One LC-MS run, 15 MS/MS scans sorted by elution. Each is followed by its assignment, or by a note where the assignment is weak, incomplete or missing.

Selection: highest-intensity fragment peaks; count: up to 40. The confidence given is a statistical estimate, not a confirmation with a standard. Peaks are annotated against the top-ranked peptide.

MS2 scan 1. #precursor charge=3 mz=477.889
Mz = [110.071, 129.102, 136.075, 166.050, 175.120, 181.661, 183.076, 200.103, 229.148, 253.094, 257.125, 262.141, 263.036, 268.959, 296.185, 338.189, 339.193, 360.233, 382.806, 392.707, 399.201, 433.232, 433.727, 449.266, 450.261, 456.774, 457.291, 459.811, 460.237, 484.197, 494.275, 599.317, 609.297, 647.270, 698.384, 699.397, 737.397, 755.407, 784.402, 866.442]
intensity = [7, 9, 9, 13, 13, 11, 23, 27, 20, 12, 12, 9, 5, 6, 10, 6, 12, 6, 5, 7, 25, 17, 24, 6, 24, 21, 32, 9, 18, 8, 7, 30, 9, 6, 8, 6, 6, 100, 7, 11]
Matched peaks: 175.120 y1 +R; 360.233 y3 +GK; 457.291 y4 +P; 229.148 y4^2; 784.402 y7 +PDD; 392.707 y7^2; 484.197 b4; 647.270 b5 +Y; 110.071 Imm-H; 136.075 Imm-Y
Peptide call: M(+15.99)HAQYPDDPGKR at M+1
Assignment confidence: 65%

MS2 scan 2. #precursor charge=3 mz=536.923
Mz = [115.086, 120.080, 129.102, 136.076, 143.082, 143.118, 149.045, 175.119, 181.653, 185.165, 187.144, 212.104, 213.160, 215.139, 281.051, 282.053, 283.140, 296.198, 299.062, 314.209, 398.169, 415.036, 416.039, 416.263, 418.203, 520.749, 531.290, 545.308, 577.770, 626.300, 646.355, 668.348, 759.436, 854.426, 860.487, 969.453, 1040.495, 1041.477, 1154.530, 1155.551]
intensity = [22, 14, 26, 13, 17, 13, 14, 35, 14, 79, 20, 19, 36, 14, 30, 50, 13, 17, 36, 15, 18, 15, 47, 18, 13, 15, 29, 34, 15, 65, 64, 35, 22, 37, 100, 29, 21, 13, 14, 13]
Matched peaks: 175.119 y1 +R; 416.263 y3 +QI; 531.290 y4 +D; 668.348 y5 +H; 854.426 y6 +W; 969.453 y7 +D; 1040.495 y8 +A; 520.749 y8^2; 1154.530 y9 +N; 577.770 y9^2; 626.300 y10^2 +P; 143.082 b2 +AA; 115.086 a2; 283.140 internal-PNA; 398.169 internal-DPNA
Peptide call: AAVDPNADWHDQIR at M+1
Assignment confidence: 99%
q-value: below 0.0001 | Order not shown by the fragments: V3-D4, Q12-I13

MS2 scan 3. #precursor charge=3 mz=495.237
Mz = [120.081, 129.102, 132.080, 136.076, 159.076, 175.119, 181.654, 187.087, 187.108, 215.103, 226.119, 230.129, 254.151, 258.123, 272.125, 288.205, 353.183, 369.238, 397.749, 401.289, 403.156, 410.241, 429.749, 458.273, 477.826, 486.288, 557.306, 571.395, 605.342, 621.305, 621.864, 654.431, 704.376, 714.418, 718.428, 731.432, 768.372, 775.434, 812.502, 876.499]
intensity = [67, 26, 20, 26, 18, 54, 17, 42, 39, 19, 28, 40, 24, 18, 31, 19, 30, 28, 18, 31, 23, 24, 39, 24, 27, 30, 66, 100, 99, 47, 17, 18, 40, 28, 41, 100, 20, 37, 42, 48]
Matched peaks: 175.119 y1 +R; 621.305 y5; 768.372 y6 +F; 557.306 y5-CH4SO; 704.376 y6-CH4SO; 159.076 a2; 120.081 Imm-F
Peptide call: ADTGAEVAFGELM(+15.99)R at M+1
Assignment confidence: 60%

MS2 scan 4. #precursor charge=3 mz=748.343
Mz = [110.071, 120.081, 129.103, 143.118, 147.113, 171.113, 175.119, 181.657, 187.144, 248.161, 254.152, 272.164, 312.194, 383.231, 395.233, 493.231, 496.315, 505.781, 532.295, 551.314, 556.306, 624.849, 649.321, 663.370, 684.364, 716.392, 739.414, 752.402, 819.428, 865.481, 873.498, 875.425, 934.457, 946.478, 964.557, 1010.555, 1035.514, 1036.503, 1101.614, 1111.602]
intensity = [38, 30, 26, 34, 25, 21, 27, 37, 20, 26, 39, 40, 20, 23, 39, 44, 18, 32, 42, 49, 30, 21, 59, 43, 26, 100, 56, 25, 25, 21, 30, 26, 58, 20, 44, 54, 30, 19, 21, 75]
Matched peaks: 147.113 y1 +K; 493.231 y5; 649.321 y7 +GV; 819.428 y9 +GI; 934.457 y10 +N(+0.98); 1035.514 y11 +T; 875.425 b8; 129.103 y1-H2O; 110.071 Imm-H; 120.081 Imm-F
Peptide call: SSFLHTMAAC(+57.02)TTN(+0.98)GIGVGSSDK at M+1
Assignment confidence: 80%

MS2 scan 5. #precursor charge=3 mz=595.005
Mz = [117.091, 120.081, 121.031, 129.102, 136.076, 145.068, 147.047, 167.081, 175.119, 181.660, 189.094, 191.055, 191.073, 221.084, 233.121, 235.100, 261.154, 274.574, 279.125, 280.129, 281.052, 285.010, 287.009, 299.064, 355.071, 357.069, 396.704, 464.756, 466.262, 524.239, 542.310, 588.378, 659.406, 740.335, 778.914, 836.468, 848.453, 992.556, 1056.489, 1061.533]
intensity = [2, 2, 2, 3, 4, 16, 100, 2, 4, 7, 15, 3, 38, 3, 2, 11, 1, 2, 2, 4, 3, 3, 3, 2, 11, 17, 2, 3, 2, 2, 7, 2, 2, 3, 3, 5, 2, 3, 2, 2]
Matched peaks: 588.378 y6; 659.406 y7 +A; 836.468 b9; 992.556 b11 +VG; 129.102 y1-H2O
Peptide call: VLIHSATGGVGMAAVSIAK at M+1
Assignment confidence: 60%

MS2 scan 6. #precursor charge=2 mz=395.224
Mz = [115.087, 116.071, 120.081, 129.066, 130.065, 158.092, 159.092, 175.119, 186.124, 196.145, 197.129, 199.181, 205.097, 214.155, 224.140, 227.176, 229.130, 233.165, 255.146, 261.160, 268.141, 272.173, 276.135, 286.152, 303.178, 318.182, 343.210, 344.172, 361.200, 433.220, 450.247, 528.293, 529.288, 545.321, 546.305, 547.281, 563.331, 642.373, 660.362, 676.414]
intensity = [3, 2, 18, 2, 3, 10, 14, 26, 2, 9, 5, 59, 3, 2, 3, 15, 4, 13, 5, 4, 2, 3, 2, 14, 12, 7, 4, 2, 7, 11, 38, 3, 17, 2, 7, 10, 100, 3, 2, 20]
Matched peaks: no ion series assigned
Peptide call: no reliable match

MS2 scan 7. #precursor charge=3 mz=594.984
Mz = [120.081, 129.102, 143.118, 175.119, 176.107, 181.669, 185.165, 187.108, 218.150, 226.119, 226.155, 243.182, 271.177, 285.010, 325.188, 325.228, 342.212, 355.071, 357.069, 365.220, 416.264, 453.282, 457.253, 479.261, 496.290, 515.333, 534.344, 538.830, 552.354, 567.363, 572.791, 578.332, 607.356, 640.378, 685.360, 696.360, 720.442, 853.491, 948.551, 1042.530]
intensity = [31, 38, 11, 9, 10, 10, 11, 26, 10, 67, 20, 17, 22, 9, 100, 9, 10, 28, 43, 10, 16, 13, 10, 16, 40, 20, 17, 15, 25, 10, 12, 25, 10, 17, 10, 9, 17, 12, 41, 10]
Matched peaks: 175.119 y1 +R; 416.264 y4 +AAV; 515.333 y5 +V; 696.360 b6; 187.108 a2
Peptide call: VDDRPIN(+0.98)SADALVAAVR
Assignment confidence: 50%

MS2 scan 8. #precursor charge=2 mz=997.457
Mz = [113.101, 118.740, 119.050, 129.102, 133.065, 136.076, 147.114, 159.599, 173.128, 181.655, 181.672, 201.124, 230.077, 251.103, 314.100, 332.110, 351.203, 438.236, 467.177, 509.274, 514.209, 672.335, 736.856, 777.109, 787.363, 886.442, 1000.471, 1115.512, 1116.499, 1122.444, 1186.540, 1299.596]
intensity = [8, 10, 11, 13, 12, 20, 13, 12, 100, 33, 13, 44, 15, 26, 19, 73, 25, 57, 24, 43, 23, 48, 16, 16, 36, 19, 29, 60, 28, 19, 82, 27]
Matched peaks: 147.114 y1 +K; 351.203 y3 +GF; 438.236 y4 +S; 509.274 y5 +A; 672.335 y6 +Y; 787.363 y7 +D; 886.442 y8 +V; 1000.471 y9 +N; 1115.512 y10 +N(+0.98); 1186.540 y11 +A; 201.124 b2 +TV; 129.102 y1-H2O; 514.209 b5-H2O; 173.128 a2; 230.077 internal-N(+0.98)N; 314.100 internal-TDD-H2O; 332.110 internal-TDD; 136.076 Imm-Y
Peptide call: TVTDDYLAN(+0.98)NVDYASGFK
Assignment confidence: 90%
Not ruled out: TVTDDYLANN(+0.98)VDYASGFK, 5%
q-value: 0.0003 | Order not shown by the fragments: T1-V2, T3-L7, G16-F17

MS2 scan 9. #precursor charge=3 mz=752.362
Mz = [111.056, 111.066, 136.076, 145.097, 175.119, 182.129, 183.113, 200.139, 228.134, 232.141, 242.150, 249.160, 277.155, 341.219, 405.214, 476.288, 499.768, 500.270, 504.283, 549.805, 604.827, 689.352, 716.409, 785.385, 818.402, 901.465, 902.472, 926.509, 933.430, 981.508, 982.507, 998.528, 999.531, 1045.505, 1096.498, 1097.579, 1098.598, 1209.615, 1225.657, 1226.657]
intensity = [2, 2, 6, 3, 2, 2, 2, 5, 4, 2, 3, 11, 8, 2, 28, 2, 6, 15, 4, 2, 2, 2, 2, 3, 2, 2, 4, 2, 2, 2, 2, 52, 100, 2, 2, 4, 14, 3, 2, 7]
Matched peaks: 175.119 y1 +R; 689.352 y6; 818.402 y7 +E; 933.430 y8 +D; 1096.498 y9 +Y; 785.385 b6; 1045.505 b8 +PY; 136.076 Imm-Y
Peptide call: RHGWTFPYLYDETQDVAR at M+1
Assignment confidence: 90%
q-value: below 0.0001 | Order not shown by the fragments: R1-F6, P7-Y8, T13-A17

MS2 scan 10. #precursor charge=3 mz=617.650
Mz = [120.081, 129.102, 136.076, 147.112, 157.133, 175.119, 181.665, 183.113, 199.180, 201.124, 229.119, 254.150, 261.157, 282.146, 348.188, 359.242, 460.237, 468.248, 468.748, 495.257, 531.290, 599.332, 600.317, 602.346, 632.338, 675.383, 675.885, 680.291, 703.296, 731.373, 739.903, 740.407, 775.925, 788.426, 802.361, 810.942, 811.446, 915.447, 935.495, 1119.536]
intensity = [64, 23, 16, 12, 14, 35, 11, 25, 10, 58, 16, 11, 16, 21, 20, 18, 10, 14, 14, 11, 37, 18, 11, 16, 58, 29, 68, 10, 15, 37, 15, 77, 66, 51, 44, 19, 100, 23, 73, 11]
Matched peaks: 175.119 y1 +R; 359.242 y3 +LA; 531.290 y5 +GD; 632.338 y6 +T; 788.426 y8 +GV; 935.495 y9 +F; 468.248 y9^2; 703.296 b7; 802.361 b8 +V; 915.447 b9 +I; 1119.536 b11 +FG; 157.133 a2; 120.081 Imm-F; 468.748 y9^2 iso1
Peptide call: IAGPC(+57.02)GM(+15.99)VIFGVTGDLAR at M+1
Assignment confidence: 98%
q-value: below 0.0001 | Order not shown by the fragments: I1-M7, G14-D15, L16-A17

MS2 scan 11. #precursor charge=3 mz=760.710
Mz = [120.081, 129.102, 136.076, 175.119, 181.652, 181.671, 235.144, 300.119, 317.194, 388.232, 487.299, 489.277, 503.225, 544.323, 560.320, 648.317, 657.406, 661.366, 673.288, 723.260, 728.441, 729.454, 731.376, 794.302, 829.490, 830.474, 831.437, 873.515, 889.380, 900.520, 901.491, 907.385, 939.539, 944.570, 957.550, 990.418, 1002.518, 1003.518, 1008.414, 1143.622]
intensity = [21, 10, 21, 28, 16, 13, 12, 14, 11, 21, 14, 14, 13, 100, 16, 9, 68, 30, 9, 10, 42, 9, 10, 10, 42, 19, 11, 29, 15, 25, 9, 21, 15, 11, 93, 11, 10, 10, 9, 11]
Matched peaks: 175.119 y1 +R; 317.194 y3 +AA; 388.232 y4 +A; 487.299 y5 +V; 544.323 y6 +G; 657.406 y7 +L; 728.441 y8 +A; 829.490 y9 +T; 900.520 y10 +A; 957.550 y11 +G; 723.260 b6; 794.302 b7 +A; 907.385 b8 +I; 939.539 y11-H2O; 889.380 b8-H2O; 990.418 b9-H2O
Peptide call: TDNDSW(+3.99)AITESVGATALGVAAAR
Assignment confidence: 80%

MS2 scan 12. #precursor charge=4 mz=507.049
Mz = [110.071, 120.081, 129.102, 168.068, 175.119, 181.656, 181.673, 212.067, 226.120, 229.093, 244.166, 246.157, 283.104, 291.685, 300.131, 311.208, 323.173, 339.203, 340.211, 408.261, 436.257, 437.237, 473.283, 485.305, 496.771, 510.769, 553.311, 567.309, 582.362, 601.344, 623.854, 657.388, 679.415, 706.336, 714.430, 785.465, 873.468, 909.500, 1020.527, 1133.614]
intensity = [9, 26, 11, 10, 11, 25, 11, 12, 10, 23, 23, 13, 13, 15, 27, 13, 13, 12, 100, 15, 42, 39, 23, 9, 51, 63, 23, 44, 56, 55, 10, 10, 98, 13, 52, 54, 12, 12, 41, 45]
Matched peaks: 244.166 y2 +PK; 485.305 y5 +GAL; 582.362 y6 +P; 291.685 y6^2; 679.415 y7 +P; 340.211 y7^2; 657.388 b6; 873.468 b8 +TD; 437.237 b8^2; 1020.527 b9 +F; 510.769 b9^2; 1133.614 b10 +L; 567.309 b10^2; 623.854 b11^2 +L; 129.102 y1-H2O; 226.120 internal-PGA; 323.173 internal-PPGA; 339.203 internal-PGAL; 436.257 internal-PPGAL; 110.071 Imm-H; 120.081 Imm-F
Peptide call: LHGLHVTDFLLVPPGALPK at M+1
Assignment confidence: 99%
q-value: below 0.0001 | Order not shown by the fragments: L1-V6, T7-D8, G15-L17, P18-K19

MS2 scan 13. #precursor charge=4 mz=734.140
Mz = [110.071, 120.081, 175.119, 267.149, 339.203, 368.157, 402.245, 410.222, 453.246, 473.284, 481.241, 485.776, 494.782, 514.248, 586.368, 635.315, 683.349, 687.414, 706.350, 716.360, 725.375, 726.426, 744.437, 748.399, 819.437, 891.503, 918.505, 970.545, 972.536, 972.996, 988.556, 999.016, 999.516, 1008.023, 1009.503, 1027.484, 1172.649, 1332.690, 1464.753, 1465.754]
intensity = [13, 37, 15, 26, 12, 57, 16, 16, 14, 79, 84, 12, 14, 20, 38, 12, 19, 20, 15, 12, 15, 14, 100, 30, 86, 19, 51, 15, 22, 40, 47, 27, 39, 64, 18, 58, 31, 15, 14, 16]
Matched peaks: 175.119 y1 +R; 402.245 y3 +QV; 473.284 y4 +A; 586.368 y5 +L; 687.414 y6 +T; 744.437 y7 +G; 891.503 y8 +F; 988.556 y9 +P; 494.782 y9^2; 1332.690 y13; 1008.023 y19^2; 368.157 b3 +TEH; 481.241 b4 +L; 635.315 b6 +PG; 748.399 b7 +I; 819.437 b8 +A; 410.222 b8^2; 918.505 b9 +V; 972.996 b19^2; 726.426 y7-H2O; 970.545 y9-H2O; 485.776 y9-H2O^2; 999.016 y19-H2O^2; 999.516 y19-NH3^2; 453.246 a4; 339.203 internal-PGIA; 683.349 internal-PTVFTH; 110.071 Imm-H; 120.081 Imm-F
Peptide call: TEHLPGIAVPTVFTHGTADPFGTLAQVR at M+1
Assignment confidence: 99%
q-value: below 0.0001 | Order not shown by the fragments: T1-H3, P5-G6, P10-H15, G16-D19, Q26-V27

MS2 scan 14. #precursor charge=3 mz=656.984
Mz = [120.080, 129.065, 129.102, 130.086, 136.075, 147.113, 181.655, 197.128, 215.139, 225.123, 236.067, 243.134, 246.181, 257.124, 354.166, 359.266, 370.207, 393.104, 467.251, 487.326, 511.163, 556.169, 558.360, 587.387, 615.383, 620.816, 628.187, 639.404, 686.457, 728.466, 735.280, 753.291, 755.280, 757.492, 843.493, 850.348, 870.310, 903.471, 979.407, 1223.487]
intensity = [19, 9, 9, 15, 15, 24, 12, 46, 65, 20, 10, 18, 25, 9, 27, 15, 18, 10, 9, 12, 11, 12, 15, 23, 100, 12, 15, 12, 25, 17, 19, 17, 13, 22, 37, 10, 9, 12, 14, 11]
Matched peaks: 147.113 y1 +K; 246.181 y2 +V; 359.266 y3 +L; 487.326 y4 +Q; 558.360 y5 +A; 615.383 y6 +G; 728.466 y7 +L; 843.493 y8 +D; 243.134 b2 +EI; 753.291 b6; 850.348 b7 +P; 129.102 y1-H2O; 130.086 y1-NH3; 225.123 b2-H2O; 354.166 b3-H2O; 467.251 b4-H2O; 735.280 b6-H2O; 979.407 b8-H2O; 215.139 a2; 129.065 internal-GA; 257.124 internal-GAQ; 370.207 internal-LGAQ; 511.163 internal-ELED(+23.96); 120.080 Imm-F
Peptide call: EIELEDPFEDLGAQLVK with an aluminium ion in place of three protons (+23.958 Da) (unlocalised)
Assignment confidence: 90%

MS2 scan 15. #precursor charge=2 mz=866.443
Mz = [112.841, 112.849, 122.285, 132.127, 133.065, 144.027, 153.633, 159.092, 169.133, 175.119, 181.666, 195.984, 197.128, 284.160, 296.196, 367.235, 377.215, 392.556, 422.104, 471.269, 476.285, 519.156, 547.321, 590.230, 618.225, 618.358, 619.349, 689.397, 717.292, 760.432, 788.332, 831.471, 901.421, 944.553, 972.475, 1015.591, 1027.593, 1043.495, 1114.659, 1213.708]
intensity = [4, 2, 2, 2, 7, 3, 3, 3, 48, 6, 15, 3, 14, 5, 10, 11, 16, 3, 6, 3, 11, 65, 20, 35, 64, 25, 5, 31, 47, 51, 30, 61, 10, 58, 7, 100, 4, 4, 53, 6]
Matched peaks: 175.119 y1 +R; 377.215 y3 +TT; 476.285 y4 +V; 547.321 y5 +A; 618.358 y6 +A; 689.397 y7 +A; 760.432 y8 +A; 831.471 y9 +A; 944.553 y10 +L; 1015.591 y11 +A; 1114.659 y12 +V; 422.104 b3 +C(+39.99)YD; 519.156 b4 +P; 618.225 b5 +V; 717.292 b6 +V; 788.332 b7 +A; 901.421 b8 +L; 1043.495 b10 +AA; 590.230 a5; 169.133 internal-PV-CO; 197.128 internal-PV; 296.196 internal-PVV; 367.235 internal-PVVA
Peptide call: C(+39.99)YDPVVALAAAAAVTTR
Assignment confidence: 70%

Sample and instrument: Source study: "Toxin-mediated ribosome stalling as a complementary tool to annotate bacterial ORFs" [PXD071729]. The sample was prepared from Mycobacterium tuberculosis H37Rv. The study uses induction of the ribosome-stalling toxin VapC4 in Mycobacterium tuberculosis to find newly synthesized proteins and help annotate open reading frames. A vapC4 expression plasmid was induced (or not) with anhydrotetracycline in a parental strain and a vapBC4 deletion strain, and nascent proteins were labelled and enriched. The digesting enzyme was trypsin. Acquired on Orbitrap Eclipse.